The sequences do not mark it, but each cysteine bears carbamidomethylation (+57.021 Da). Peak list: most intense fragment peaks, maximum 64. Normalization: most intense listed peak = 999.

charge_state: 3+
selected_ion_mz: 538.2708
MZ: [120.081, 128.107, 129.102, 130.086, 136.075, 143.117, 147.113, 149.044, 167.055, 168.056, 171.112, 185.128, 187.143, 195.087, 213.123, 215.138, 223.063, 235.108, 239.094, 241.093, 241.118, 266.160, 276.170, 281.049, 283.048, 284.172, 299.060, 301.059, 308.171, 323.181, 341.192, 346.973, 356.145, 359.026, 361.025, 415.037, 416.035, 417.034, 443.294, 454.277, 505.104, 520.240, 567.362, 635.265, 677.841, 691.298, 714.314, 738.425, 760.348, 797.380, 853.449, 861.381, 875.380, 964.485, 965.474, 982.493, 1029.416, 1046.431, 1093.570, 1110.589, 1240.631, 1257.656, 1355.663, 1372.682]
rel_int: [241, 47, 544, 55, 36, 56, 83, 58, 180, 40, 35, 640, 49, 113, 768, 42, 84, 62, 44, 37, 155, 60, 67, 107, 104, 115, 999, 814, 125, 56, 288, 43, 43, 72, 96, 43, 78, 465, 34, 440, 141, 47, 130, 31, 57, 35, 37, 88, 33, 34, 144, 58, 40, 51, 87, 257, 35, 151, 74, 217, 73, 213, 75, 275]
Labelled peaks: y1 (147.113), y2 (284.172), y8 (853.449), y9 (982.493), b2 (185.128), b7 (760.348), y1-H2O (129.102), y1-NH3 (130.086), y2-H2O (266.160), y9-H2O (964.485), y9-NH3 (965.474)
Top candidate: AIEVM[Oxidation]AEAEGLQAHK
Confidence in the match: good, 90%
Calculated mass: 1611.7927 Da
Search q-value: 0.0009
Protein's organism: Flavobacterium johnsoniae

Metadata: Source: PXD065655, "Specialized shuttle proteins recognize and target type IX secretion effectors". The origin of the sample is Flavobacterium johnsoniae. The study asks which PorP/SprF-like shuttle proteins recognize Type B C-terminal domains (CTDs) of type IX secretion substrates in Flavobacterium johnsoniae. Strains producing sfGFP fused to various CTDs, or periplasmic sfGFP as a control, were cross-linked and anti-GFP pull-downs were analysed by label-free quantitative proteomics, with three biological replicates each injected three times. Recorded for this sample: strain: CJ1827 (streptomycin-resistant derivative of ATCC 17061); material: cell lysate; medium: Casitone Yeast Extract (CYE); extract: anti-GFP co-immunoprecipitation after DSSO cross-linking. Digestion: trypsin. Instrument | Q Exactive Plus. Fragments with a clear isotope pattern were recalculated as singly charged ions.